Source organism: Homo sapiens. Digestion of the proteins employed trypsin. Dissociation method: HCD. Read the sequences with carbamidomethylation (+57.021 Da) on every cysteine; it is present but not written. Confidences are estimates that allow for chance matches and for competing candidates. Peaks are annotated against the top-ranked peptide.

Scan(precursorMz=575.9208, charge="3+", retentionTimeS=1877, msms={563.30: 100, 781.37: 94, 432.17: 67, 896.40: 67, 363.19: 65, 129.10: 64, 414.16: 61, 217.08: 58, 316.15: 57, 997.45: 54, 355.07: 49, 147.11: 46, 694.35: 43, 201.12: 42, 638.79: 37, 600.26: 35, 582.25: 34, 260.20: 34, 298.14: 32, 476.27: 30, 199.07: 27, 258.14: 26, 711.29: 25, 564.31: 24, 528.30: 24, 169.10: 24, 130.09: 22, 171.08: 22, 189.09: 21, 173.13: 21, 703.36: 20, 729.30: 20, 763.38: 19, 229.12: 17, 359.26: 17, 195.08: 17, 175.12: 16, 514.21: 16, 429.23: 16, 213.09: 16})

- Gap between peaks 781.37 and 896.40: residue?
  Peak-to-peak difference 115.03; matches aspartate (D), residue mass 115.03.

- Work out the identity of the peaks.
  147.11: y1 | 363.19: y3 | 476.27: y4 | 563.30: y5 | 694.35: y6 | 781.37: y7 | 896.40: y8 | 997.45: y9 | 217.08: b2 | 432.17: b4 | 600.26: b6 | 729.30: b7 | 129.10: y1-H2O | 130.09: y1-NH3 | 258.14: y2-H2O | 638.79: y12-H2O 2+ | 199.07: b2-H2O | 414.16: b4-H2O | 582.25: b6-H2O | 711.29: b7-H2O | 189.09: a2 | 169.10: int. PA | 173.13: int. SL-CO | 201.12: int. SL | 298.14: int. PAE | 514.21: int. PAETD

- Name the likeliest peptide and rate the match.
  Q[Deamidated]SSQPAETDSMSLSEK (fairly confident); alternatively QSSQ[Deamidated]PAETDSMSLSEK (doubtful)

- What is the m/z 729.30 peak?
  m/z 729.30 = b7; the first 7 residues (QSSQPAE), charge 1+.

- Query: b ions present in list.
  b2, b4, b6 and b7.

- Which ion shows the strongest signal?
  m/z 563.30 represents y5, namely the last 5 residues (SLSEK), charge 1+.